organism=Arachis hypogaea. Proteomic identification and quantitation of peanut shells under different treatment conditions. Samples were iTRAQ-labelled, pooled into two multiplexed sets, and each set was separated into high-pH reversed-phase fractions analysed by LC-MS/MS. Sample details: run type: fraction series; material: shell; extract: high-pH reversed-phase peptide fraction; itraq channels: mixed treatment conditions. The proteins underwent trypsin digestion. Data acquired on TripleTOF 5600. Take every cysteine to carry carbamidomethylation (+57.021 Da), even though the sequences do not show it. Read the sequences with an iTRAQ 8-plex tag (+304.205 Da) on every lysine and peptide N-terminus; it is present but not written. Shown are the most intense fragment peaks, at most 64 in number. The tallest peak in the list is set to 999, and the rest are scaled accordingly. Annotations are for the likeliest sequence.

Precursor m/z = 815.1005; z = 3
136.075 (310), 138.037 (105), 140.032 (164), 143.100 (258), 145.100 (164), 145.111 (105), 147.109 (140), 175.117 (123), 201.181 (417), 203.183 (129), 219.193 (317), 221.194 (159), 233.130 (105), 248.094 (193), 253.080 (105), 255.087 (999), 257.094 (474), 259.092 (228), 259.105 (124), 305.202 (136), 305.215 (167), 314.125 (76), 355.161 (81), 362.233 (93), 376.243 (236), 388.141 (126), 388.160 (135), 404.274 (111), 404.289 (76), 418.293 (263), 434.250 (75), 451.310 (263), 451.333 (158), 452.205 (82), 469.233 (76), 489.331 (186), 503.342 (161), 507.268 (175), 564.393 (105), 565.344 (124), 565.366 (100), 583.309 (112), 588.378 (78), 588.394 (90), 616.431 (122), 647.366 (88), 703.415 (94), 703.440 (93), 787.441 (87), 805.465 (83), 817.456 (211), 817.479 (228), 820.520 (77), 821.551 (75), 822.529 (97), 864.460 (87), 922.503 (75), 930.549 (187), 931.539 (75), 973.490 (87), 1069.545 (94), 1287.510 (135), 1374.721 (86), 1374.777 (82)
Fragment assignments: 451.310 is y1 | 565.366 is y2 | 922.503 is y5 | 1069.545 is y6 | 376.243 is b1 | 489.331 is b2 | 588.394 is b3 | 703.440 is b4 | 817.479 is b6 | 930.549 is b7 | 1374.721 is b11
First choice: ALVDGGITEDVM(ox)DELNK
Conf.: firm, 99%
Modifications: oxidation on M12
Precursor error: +1.0 ppm
Bonds covered: 10 of 16
Measured neutral mass: 2442.280 Da